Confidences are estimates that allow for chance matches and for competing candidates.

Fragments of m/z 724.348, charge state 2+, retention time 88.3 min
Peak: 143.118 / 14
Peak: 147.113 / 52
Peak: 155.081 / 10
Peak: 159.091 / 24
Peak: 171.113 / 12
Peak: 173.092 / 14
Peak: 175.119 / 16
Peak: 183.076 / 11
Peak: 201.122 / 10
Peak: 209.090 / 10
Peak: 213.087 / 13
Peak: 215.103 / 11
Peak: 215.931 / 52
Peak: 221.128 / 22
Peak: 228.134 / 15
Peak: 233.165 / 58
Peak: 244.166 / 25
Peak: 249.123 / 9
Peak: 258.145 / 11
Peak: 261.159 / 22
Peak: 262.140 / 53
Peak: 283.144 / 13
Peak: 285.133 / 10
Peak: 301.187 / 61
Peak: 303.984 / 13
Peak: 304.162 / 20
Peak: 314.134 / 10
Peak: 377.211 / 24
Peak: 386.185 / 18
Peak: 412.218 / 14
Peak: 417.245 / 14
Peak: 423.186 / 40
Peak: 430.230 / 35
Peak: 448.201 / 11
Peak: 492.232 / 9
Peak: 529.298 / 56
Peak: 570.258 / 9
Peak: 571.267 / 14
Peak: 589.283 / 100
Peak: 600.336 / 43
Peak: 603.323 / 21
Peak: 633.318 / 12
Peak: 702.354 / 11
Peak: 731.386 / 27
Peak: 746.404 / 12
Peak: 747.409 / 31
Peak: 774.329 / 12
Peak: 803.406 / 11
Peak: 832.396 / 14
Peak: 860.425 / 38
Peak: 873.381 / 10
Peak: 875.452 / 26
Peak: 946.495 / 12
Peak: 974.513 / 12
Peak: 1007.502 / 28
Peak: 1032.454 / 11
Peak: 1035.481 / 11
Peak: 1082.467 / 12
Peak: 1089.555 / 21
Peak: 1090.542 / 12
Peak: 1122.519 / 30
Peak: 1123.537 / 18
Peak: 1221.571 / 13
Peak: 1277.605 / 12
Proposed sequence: EPVDFEQWIER
Est. probability: 99%
Modified residues: none
Elemental formula: C66H94N16O21
Monoisotopic mass: 1446.6779 Da
Backbone bonds with an ion: 8 of 10
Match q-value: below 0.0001
Protein match: Intraflagellar transport protein 25 homolog (IFT25, A0AAA9SSY3)
Taxon: Bos taurus
Neutral mass: 1446.681 Da
Order not shown by the fragments: E1-V3
Peak identities:
  175.119 y1
  304.162 y2
  417.245 y3
  603.323 y4
  731.386 y5
  860.425 y6
  1007.502 y7
  1122.519 y8
  209.090 b2-18
  423.186 b4-18
  570.258 b5-18
  159.091 W immonium

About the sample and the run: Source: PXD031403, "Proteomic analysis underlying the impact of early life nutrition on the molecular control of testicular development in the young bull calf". Derived from Bos taurus. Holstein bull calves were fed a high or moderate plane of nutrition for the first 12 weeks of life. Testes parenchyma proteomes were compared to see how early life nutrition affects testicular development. Sample conditions: material: testes parenchyma. Proteins were proteolysed with trypsin. The instrument in this experiment was Q Exactive; ions were fragmented by HCD.